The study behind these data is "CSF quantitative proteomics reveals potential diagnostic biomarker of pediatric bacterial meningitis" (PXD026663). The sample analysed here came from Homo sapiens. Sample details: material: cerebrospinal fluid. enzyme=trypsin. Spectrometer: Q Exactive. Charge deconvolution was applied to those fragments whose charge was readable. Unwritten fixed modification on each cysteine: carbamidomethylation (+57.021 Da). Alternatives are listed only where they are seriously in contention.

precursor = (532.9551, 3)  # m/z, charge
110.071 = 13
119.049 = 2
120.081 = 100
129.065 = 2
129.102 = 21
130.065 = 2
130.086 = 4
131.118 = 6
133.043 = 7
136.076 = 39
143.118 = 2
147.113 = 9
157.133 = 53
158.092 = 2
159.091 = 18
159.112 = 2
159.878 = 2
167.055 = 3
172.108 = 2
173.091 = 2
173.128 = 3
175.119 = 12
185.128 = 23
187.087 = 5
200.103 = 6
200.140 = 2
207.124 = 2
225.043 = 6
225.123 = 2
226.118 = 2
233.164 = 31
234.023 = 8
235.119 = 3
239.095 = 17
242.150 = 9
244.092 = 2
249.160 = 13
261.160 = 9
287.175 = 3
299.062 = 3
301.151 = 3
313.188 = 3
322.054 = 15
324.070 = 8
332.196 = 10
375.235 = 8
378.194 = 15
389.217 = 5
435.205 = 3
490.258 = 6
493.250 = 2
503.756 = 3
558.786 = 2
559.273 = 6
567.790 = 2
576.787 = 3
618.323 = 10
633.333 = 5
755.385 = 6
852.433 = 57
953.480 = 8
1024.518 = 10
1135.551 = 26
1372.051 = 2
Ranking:
1) ALFLQATPHQDISR, probability 0.99
Molecular formula: C71H113N21O21; Calculated monoisotopic mass: 1595.8420 Da; Error: +0.9 ppm; Source protein: Meteorin (METRN, Q9UJH8); Organism: Homo sapiens; Measured neutral mass: 1595.843 Da; Order not shown by the fragments: A1-L2, I12-S13
Ions assigned: 110.071 [imm(H)]; 120.081 [imm(F)]; 157.133 [a2]; 158.092 [y1-NH3]; 172.108 [internal-QA-CO]; 173.091 [internal-AT]; 175.119 [y1]; 185.128 [b2]; 200.103 [internal-QA]; 207.124 [internal-PH-CO]; 233.164 [internal-LF-CO]; 235.119 [internal-PH]; 242.150 [internal-LQ]; 244.092 [internal-QD]; 261.160 [internal-LF]; 301.151 [y5-NH3++]; 313.188 [internal-LQA]; 332.196 [b3]; 375.235 [y3]; 378.194 [y6++]; 389.217 [internal-FLQ]; 490.258 [y4]; 503.756 [y9-H2O++]; 567.790 [y10-H2O++]; 576.787 [y10++]; 618.323 [y5]; 633.333 [y11++]; 755.385 [y6]; 852.433 [y7]; 953.480 [y8]; 1024.518 [y9]; 1135.551 [y10-NH3]